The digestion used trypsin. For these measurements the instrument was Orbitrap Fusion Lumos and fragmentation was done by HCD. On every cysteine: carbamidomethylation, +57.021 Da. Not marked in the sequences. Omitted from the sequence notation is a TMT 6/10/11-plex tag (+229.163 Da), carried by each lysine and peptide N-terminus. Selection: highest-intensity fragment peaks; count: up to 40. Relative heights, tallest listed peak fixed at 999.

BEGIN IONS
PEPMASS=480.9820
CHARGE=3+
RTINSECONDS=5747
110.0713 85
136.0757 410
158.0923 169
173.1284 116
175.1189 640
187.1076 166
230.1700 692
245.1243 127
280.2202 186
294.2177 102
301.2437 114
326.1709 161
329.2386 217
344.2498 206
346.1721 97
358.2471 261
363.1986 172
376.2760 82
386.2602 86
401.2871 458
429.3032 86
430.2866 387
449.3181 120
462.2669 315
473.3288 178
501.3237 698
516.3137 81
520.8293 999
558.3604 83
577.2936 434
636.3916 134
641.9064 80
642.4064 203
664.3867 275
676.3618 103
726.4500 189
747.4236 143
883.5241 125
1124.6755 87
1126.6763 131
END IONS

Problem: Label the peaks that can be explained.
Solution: 175.1189 (y1 +R), 401.2871 (y3 +LI), 516.3137 (y4 +D), 726.4500 (y6 +PL), 294.2177 (b1²⁺ +K), 358.2471 (b2²⁺ +Q), 520.8293 (b5²⁺ +PLD), 158.0923 (y1-NH3), 326.1709 (int(PLD)), 230.1700 (intact tag)

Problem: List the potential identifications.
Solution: KQPLDLIR
Match probability: 95%
Could also be: QKLPDLLR (5%)
Another sequence also explains some of the peaks.
Probably co-isolated: VTAYTVDVTSR (3+, m/z 480.93): 363.1986 (y3), 430.2866 (b2), 462.2669 (y4), 501.3237 (b3), 577.2936 (y5), 664.3867 (b4), 676.3618 (y6)